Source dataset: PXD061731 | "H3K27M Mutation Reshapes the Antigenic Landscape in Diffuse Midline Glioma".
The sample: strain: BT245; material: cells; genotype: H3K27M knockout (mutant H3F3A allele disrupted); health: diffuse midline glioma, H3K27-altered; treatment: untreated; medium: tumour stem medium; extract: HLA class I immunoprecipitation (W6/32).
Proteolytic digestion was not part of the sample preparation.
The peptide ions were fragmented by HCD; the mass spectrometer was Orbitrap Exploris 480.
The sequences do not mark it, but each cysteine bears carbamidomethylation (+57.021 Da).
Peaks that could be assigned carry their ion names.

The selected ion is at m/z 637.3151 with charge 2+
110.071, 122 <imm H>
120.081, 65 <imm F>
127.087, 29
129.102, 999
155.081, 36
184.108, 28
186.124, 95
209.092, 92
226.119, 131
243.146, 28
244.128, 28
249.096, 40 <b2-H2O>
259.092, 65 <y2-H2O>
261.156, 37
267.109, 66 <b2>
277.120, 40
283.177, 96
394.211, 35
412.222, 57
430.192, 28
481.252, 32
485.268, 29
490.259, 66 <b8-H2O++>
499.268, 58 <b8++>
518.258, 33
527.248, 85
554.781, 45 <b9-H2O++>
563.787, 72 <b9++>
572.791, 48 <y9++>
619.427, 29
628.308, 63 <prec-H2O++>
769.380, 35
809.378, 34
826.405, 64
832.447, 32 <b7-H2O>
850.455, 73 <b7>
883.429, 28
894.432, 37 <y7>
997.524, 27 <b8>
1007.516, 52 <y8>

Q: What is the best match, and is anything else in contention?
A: EHIREGKFEE
Estimated confidence: secure
Also possible: none

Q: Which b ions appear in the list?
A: b2, b7, b8 and b9.

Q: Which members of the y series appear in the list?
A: y7, y8 and y9.